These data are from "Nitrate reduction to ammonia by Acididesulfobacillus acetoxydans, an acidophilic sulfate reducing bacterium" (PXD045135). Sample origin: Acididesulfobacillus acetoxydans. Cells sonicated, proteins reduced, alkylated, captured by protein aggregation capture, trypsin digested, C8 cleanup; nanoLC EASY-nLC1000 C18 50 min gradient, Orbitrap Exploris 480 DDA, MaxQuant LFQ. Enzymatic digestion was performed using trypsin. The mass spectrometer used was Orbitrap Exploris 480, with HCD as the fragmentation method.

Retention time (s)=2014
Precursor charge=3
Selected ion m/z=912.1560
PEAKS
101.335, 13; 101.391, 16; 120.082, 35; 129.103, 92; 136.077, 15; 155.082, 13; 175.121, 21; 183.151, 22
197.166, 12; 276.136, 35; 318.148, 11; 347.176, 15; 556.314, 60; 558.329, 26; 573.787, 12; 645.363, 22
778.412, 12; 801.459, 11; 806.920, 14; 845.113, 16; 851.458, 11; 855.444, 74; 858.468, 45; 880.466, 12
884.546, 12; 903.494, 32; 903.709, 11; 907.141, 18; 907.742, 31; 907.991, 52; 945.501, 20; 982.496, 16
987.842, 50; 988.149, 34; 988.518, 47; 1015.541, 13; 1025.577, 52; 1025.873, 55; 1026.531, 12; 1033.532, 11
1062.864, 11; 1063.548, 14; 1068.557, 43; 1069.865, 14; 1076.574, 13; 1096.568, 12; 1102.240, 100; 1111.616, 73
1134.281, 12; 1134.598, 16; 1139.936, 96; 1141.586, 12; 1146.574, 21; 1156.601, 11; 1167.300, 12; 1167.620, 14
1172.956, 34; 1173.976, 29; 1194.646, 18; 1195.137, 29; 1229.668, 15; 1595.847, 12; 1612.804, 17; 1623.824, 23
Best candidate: AGFAPLYVRTDTMSLPGVGGVSPGTVGK - 90%
PTMs: none; Calculated mass: 2733.4160 Da; Error: +11.0 ppm; Bonds covered: 9 of 27; From protein: Ferredoxin hydrogenase (DEACI_0834, A0A8S0WEJ3); Organism: Acididesulfobacillus acetoxydans; Precursor neutral mass: 2733.446 Da; Order not shown by the fragments: A1-F3, P5-R9, D11-L15, P16-V18, G20-V21, P23-K28
Labelled peaks: imm(F) at 120.082; y1-18 at 129.103; imm(Y) at 136.077; b3 at 276.136; b4 at 347.176; y13(2+) at 556.314; y6 at 558.329; y7 at 645.363; y9 at 801.459; y10 at 858.468; y19(2+) at 880.466; b10 at 1076.574; y13 at 1111.616; y24(2+) at 1194.646; a15 at 1595.847; b15 at 1623.824